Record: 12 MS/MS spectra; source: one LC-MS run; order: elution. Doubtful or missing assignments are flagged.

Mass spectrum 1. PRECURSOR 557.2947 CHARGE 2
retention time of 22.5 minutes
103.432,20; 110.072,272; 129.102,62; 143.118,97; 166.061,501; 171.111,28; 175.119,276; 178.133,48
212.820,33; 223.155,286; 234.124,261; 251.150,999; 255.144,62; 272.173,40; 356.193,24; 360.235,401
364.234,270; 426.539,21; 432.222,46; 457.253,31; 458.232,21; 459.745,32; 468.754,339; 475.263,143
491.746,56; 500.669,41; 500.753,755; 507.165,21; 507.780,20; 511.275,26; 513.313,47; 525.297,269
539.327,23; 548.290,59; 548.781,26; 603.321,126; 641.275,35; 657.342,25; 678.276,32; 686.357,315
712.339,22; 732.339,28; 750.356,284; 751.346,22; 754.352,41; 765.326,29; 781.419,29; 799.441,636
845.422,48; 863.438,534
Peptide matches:
  IHLM(ox)QN(deam)GKR	very strong
Peak annotations:
- imm. H, 110.072
- y1, 175.119
- a2, 223.155
- b2, 251.150
- y3, 360.235
- b3, 364.234
- y7++, 432.222
- y4-H2O, 457.253
- y4-NH3, 458.232
- y8-CH4SO++, 468.754
- y4, 475.263
- y8++, 500.753
- parent-CH4SO++, 525.297
- parent-H2O++, 548.290
- parent-NH3++, 548.781
- y5, 603.321
- y6-CH4SO, 686.357
- y6, 750.356
- b6, 754.352
- y7-CH4SO, 799.441
- y7, 863.438

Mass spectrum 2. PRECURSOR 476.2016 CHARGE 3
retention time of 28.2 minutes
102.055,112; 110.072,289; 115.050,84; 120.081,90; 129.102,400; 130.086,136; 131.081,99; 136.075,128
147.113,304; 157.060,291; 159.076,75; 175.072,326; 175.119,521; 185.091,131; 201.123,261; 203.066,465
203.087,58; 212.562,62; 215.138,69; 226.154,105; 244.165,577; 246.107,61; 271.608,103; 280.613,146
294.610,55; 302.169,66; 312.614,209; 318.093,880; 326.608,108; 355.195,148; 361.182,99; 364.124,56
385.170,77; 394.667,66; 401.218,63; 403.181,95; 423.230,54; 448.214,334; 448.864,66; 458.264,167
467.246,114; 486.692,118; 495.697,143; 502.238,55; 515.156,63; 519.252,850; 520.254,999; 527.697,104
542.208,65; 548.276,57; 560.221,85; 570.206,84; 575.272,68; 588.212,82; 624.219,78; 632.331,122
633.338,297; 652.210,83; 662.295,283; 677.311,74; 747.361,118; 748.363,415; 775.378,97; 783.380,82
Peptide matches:
  (fo)-M(ox)HDSHLSSDEPK	moderate
  M(ox)HDS(fo)HLSSDEPK	very weak
  (fo)-MH(ox)DSHLSSDEPK	very weak
Peak annotations (top candidate):
- imm. E, 102.055
- imm. H, 110.072
- y1-H2O, 129.102
- y1-NH3, 130.086
- y1, 147.113
- y2-H2O, 226.154
- y2, 244.165
- b5++, 326.608
- y3-H2O, 355.195
- b3-CH4SO, 364.124
- int. LSSD, 403.181
- y8-NH3++, 448.214
- b4, 515.156
- b9++, 527.697
- y5, 575.272
- b5-CH4SO, 588.212
- a5, 624.219
- b5, 652.210
- y6, 662.295
- y7, 775.378

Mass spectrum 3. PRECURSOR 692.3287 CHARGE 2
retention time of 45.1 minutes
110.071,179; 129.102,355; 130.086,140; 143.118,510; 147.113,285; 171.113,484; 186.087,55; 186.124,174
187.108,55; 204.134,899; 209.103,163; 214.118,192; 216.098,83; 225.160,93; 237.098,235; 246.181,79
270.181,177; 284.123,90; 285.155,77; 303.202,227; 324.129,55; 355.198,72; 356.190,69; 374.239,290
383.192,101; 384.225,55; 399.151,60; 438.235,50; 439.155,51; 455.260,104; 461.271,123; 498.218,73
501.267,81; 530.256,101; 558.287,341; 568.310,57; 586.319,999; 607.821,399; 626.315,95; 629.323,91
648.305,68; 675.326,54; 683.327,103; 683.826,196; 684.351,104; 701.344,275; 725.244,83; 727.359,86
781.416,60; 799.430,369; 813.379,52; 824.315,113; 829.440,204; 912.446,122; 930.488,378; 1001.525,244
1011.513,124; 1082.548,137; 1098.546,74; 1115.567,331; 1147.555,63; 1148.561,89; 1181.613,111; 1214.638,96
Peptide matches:
  (fo)-AHSDGGDGVVSQVK	strong
Peak annotations:
- imm. H, 110.071
- y1-H2O, 129.102
- y1-NH3, 130.086
- y1, 147.113
- a2, 209.103
- b2, 237.098
- y2, 246.181
- b3, 324.129
- y3, 374.239
- b4, 439.155
- y4, 461.271
- parent-H2O++, 683.327
- b8, 725.244
- b9, 824.315
- y12, 1147.555
- y12 iso1, 1148.561

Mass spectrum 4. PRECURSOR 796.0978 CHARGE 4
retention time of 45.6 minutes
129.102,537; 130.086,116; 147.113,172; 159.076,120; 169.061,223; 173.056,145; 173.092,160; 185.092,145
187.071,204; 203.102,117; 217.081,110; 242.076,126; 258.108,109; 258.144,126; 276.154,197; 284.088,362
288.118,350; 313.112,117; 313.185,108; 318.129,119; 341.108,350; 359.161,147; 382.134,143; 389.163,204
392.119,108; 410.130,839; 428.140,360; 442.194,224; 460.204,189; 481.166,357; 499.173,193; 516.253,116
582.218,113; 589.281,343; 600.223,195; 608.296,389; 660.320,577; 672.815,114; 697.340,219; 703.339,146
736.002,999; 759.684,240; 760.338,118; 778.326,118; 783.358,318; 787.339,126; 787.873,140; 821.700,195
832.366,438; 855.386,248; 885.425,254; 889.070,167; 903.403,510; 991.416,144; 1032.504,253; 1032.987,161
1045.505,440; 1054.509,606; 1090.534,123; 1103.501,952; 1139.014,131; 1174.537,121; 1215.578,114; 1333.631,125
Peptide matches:
  EGDGSATTDAAPATS(ph)PKAEEPSKAGDAPSEEK	strong
  EGDGSATTDAAPAT(ph)SPKAEEPSKAGDAPSEEK	very weak
Peak annotations (top candidate):
- y1-H2O, 129.102
- y1-NH3, 130.086
- y1, 147.113
- a2, 159.076
- b2-H2O, 169.061
- int. GD, 173.056
- int. AT, 173.092
- int. PS, 185.092
- b2, 187.071
- y3++, 203.102
- int. TD, 217.081
- int. DAA, 258.108
- y2-H2O, 258.144
- y2, 276.154
- b3-H2O, 284.088
- int. TDA, 288.118
- int. PSK, 313.185
- int. TTD, 318.129
- b4-H2O, 341.108
- int. ATTD, 389.163
- b5-H2O, 428.140
- b6-H2O, 499.173
- y10++, 516.253
- y5, 589.281
- b7-H2O, 600.223
- y12++, 608.296
- y6, 660.320
- y13++, 672.815
- y21+++, 736.002
- y22+++, 759.684
- b23+++, 760.338
- y23+++, 783.358
- y24+++, 821.700
- y8, 832.366
- y25+++, 855.386
- y17++, 885.425
- y26+++, 889.070
- y9, 903.403
- y21-H3PO4++, 1054.509
- y21++, 1103.501
- y22++, 1139.014
- y23++, 1174.537
- y12, 1215.578

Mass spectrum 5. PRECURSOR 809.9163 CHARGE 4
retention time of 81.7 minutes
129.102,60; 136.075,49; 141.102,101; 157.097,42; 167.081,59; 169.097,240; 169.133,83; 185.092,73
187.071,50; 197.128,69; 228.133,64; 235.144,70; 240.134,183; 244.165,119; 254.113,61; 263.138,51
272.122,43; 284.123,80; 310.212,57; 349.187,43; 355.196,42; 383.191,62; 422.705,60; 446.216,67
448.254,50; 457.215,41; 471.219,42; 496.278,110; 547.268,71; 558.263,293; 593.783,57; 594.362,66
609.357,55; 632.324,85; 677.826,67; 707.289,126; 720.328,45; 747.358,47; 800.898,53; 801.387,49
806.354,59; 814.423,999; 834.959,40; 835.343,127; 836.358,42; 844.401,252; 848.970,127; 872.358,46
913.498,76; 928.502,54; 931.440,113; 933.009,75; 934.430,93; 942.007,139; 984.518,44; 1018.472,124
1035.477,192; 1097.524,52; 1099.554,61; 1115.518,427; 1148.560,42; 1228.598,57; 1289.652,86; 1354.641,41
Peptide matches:
  ADPVLLNN(deam)HSNLKPAPTVPAAPSSPDATSEPK	very weak
  ADPVLLN(deam)NHSNLKPAPTVPAAPSSPDATSEPK	very weak
  ADPVLLNNHSN(deam)LKPAPTVPAAPSSPDATSEPK	very weak
Peak annotations (top candidate):
- y1-H2O, 129.102
- b2, 187.071
- int. PAA, 240.134
- y2, 244.165
- int. PSS-H2O, 254.113
- int. PSS, 272.122
- b3, 284.123
- int. PVL, 310.212
- y3-H2O, 355.196
- b4, 383.191
- y8++, 422.705
- y9-H2O++, 457.215
- b5, 496.278
- y11++, 558.263
- y12++, 593.783
- b6, 609.357
- y6, 632.324
- y14++, 677.826
- y7, 747.358
- y8, 844.401
- y9, 931.440
- b18-H2O++, 933.009
- b18++, 942.007
- y10, 1018.472
- y11-H2O, 1097.524
- y11, 1115.518
- b12, 1289.652
- y14, 1354.641

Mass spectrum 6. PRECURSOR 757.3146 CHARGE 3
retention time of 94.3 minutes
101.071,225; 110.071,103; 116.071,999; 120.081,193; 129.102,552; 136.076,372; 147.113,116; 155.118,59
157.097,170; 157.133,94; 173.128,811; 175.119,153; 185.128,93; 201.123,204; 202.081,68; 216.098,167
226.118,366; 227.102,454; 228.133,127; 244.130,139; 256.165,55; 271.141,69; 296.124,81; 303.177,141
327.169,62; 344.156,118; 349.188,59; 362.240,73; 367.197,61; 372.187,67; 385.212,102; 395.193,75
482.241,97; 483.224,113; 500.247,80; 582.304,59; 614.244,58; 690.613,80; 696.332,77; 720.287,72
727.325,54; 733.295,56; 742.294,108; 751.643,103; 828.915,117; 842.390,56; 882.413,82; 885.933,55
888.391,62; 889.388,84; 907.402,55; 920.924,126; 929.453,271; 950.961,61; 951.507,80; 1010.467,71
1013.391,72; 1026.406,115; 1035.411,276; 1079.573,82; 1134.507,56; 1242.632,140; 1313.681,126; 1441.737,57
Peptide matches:
  TVNDLEDSYGQQWTYEQR with a calcium ion in place of two protons (+37.947 Da) (unlocalised)	weak
Peak annotations:
- imm. Q, 101.071
- imm. Y, 136.076
- a2, 173.128
- y1, 175.119
- b2, 201.123
- y2, 303.177
- y16+++, 690.613
- y5, 696.332
- parent-NH3+++, 751.643
- y6, 882.413
- y7, 1010.467
- y16-H2O++, 1026.406
- y16++, 1035.411

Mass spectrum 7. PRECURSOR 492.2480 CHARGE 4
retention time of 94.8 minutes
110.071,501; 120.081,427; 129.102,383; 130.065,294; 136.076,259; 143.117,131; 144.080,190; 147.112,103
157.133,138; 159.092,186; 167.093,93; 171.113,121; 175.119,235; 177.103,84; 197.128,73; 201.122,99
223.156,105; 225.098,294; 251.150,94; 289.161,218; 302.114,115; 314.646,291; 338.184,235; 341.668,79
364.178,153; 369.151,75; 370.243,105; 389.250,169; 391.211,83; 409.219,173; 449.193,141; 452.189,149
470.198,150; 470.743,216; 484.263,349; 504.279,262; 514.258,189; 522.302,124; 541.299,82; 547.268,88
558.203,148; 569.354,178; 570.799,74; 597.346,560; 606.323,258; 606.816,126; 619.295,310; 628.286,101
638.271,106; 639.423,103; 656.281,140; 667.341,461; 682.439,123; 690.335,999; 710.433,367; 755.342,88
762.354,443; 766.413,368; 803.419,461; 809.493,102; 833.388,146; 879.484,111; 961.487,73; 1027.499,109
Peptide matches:
  (cam)-SSHTWVALSHIAGLC(cam)NR	weak
  SSH(cam)TWVALSHIAGLC(cam)NR	very weak
Peak annotations (top candidate):
- imm. H, 110.071
- imm. W, 159.092
- y1, 175.119
- y3++, 225.098
- y2, 289.161
- int. LSH, 338.184
- b3, 369.151
- int. ALSH, 409.219
- y3, 449.193
- b4-H2O, 452.189
- b4, 470.198
- y8++, 470.743
- y9++, 514.258
- y10++, 570.799
- y11++, 606.323
- y5, 619.295
- a5, 628.286
- b5-H2O, 638.271
- b5, 656.281
- y6, 690.335
- b6, 755.342
- y7, 803.419
- y9, 1027.499

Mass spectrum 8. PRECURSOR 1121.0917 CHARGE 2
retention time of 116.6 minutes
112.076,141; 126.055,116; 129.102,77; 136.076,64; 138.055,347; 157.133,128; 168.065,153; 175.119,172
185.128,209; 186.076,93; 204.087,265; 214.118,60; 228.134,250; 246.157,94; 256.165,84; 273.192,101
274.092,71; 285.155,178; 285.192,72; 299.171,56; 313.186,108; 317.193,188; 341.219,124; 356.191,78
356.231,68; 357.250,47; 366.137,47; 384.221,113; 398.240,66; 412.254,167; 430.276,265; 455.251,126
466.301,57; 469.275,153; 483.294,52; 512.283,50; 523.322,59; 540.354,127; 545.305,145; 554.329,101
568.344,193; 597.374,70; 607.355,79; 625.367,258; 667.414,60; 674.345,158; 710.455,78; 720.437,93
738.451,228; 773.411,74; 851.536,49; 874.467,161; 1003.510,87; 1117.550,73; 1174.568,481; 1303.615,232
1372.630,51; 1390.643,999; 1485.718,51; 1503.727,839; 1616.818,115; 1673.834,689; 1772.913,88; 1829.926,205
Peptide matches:
  AIAK(fo)GVGIISEGNETVEDIAAR	strong
Peak annotations:
- a2, 157.133
- y1, 175.119
- b2, 185.128
- int. K(fo)G, 214.118
- int. AK(fo), 228.134
- y2, 246.157
- b3, 256.165
- int. AK(fo)G, 285.155
- int. K(fo)GV, 313.186
- y3, 317.193
- int. IAK(fo), 341.219
- int. AK(fo)GV, 384.221
- int. IAK(fo)G, 398.240
- b4, 412.254
- y4, 430.276
- b5, 469.275
- y5, 545.305
- b6, 568.344
- a7, 597.374
- b7-H2O, 607.355
- b7, 625.367
- y6, 674.345
- a8, 710.455
- b8-H2O, 720.437
- b8, 738.451
- y7, 773.411
- b9, 851.536
- y8, 874.467
- y9, 1003.510
- y10, 1117.550
- y11, 1174.568
- y12, 1303.615
- y13-H2O, 1372.630
- y13, 1390.643
- y14-H2O, 1485.718
- y14, 1503.727
- y15, 1616.818
- y16, 1673.834
- y17, 1772.913
- y18, 1829.926

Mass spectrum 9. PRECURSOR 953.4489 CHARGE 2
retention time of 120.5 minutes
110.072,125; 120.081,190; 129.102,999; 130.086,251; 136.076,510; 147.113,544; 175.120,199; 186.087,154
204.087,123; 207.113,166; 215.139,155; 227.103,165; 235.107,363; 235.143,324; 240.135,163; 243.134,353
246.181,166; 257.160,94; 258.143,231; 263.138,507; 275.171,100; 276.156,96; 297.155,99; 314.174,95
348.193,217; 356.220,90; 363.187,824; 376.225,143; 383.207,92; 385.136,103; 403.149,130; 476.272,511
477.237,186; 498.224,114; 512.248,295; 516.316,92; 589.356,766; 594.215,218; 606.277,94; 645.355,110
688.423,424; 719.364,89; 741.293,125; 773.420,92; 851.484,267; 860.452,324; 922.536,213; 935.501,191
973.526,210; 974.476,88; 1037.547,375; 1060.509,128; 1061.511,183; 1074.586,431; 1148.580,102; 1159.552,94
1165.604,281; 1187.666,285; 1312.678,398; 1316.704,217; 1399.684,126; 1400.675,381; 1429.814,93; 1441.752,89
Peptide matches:
  GQKC(triox)EFQDAYVLLSEK	strong
Peak annotations:
- imm. F, 120.081
- y1-H2O, 129.102
- y1-NH3, 130.086
- imm. Y, 136.076
- y1, 147.113
- b2, 186.087
- int. AY-CO, 207.113
- int. AY, 235.107
- int. YV-CO, 235.143
- int. QK, 257.160
- y2-H2O, 258.143
- int. YV, 263.138
- y2, 276.156
- b3-NH3, 297.155
- y3, 363.187
- int. YVL, 376.225
- y4, 476.272
- y5, 589.356
- b5, 594.215
- y6, 688.423
- b6, 741.293
- y7, 851.484
- y8, 922.536
- y9, 1037.547
- y10-NH3, 1148.580
- y10, 1165.604
- y11, 1312.678

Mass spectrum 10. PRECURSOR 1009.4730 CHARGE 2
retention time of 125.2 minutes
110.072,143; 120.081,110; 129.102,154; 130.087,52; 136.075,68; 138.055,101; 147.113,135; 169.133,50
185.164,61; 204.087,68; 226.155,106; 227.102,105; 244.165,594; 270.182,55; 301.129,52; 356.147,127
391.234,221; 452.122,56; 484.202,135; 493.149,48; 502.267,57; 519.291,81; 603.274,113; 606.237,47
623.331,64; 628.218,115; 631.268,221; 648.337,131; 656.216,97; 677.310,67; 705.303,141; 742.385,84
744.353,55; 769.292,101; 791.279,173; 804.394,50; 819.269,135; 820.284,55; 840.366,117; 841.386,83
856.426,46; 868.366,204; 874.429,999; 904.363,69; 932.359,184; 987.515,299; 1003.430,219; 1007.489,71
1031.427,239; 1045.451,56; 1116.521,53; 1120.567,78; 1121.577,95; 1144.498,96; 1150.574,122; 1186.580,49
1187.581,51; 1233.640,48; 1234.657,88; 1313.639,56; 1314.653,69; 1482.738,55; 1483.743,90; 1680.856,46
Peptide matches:
  VLGFC(triox)HYYLPEEQFPK	strong
Peak annotations:
- imm. H, 110.072
- imm. F, 120.081
- y1-H2O, 129.102
- y1-NH3, 130.087
- imm. Y, 136.075
- y1, 147.113
- a2, 185.164
- y2-H2O, 226.155
- int. PE, 227.102
- y2, 244.165
- b3, 270.182
- int. HY, 301.129
- int. PEE, 356.147
- y3, 391.234
- int. C(triox)HY, 452.122
- int. PEEQ, 484.202
- int. GFC(triox)H, 493.149
- y4-NH3, 502.267
- y4, 519.291
- int. PEEQF, 631.268
- y5, 648.337
- a6, 677.310
- b6, 705.303
- a7, 840.366
- y7-H2O, 856.426
- b7, 868.366
- y7, 874.429
- y8, 987.515
- a8, 1003.430
- b8, 1031.427
- y9, 1150.574
- y10, 1313.639
- y10 iso1, 1314.653

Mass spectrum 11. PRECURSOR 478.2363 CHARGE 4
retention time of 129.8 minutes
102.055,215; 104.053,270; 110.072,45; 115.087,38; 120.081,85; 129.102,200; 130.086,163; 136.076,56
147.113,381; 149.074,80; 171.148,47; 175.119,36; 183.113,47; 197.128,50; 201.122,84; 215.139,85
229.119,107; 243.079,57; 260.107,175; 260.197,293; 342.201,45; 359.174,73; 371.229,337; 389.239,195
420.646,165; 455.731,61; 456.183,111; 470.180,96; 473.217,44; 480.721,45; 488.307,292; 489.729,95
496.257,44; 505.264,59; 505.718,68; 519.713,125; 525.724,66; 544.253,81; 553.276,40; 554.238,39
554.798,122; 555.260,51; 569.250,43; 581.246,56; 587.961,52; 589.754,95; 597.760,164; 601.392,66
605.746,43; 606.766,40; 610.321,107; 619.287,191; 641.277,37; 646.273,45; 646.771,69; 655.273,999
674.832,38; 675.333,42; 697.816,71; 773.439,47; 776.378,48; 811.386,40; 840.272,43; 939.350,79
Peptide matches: no reliable match

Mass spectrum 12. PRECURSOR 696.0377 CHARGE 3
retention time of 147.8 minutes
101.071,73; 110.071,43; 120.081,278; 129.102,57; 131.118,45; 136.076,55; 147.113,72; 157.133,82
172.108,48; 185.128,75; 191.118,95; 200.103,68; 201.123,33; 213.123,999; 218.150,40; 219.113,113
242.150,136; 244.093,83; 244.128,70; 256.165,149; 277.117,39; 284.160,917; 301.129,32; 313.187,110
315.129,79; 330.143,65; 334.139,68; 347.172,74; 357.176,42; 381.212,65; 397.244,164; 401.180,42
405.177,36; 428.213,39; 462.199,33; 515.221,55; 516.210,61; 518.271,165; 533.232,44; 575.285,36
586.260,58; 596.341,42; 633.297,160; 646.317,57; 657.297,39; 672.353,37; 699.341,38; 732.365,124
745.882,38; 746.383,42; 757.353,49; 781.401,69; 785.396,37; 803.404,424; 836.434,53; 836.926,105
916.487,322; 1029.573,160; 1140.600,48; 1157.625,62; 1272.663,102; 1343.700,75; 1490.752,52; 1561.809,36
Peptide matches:
  (fo)-IAALQAFADQLIAVDHYAK	strong
Peak annotations:
- imm. Q, 101.071
- imm. H, 110.071
- imm. F, 120.081
- y1-H2O, 129.102
- imm. Y, 136.076
- y1, 147.113
- int. QA-CO, 172.108
- a2, 185.128
- int. AF-CO, 191.118
- int. QA, 200.103
- y2-NH3, 201.123
- b2, 213.123
- y2, 218.150
- int. AF, 219.113
- int. LQ, 242.150
- int. DQ, 244.093
- a3, 256.165
- b3, 284.160
- int. HY, 301.129
- int. ALQ, 313.187
- int. ADQ, 315.129
- int. FAD, 334.139
- int. QAF, 347.172
- int. DQL, 357.176
- y3, 381.212
- b4, 397.244
- int. AFAD, 405.177
- int. ADQL, 428.213
- int. FADQ, 462.199
- int. VDHY, 515.221
- y4, 518.271
- b6, 596.341
- y5, 633.297
- y12++, 672.353
- y6, 732.365
- y13++, 745.882
- y13++ iso1, 746.383
- y14++, 781.401
- y7-H2O, 785.396
- y7, 803.404
- y15-H2O++, 836.434
- y15-NH3++, 836.926
- y8, 916.487
- y9, 1029.573
- y10-NH3, 1140.600
- y10, 1157.625
- y11, 1272.663
- y12, 1343.700
- y13, 1490.752
- y14, 1561.809

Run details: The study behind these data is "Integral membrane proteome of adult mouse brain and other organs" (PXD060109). The sample originates from Mus musculus. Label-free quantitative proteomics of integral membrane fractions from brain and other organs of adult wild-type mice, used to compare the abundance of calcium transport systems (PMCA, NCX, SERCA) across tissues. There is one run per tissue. Conditions of this sample: genotype: wild type; material: forebrain; extract: integral membrane fraction (carbonate-extracted); time: adult. The proteins had been digested by trypsin.